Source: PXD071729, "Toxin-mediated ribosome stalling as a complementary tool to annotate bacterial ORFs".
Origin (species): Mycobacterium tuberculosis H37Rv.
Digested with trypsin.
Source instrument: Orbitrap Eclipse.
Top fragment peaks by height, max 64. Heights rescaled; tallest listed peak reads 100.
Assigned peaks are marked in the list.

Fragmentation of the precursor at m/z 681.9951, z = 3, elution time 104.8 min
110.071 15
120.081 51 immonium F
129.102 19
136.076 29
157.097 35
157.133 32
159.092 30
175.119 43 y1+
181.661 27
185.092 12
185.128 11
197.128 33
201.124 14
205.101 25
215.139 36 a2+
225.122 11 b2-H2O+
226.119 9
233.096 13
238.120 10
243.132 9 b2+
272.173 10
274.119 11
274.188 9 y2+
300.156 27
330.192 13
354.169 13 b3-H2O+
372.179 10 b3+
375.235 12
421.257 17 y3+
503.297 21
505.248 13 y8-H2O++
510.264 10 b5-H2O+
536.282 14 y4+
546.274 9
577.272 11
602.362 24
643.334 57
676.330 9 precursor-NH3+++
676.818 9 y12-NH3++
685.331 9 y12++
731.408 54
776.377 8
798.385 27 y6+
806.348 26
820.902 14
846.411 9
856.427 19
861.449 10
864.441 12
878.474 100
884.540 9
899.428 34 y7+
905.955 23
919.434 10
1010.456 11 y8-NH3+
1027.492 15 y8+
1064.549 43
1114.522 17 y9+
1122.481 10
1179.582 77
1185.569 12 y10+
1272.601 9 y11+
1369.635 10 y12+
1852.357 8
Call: EIEVGFPSASQTDFDFVR 99%
PTMs: none
Theoretical neutral mass: 2042.9585 Da
Intensity explained: 30%
Protein: 2-isopropylmalate synthase (leuA, P9WQB3)
Location: 109-126
Species: Mycobacterium tuberculosis
Order not shown by the fragments: E1-I2, V4-F6, D13-F14
Probably mixed in: ALDWFEVQSIR (2+, m/z 682.35): 185.128: b2+ | 300.156: b3+ | 375.235: y3+ | 503.297: y4+ | 602.362: y5+ | 731.408: y6+ | 878.474: y7+ | 1179.582: y9+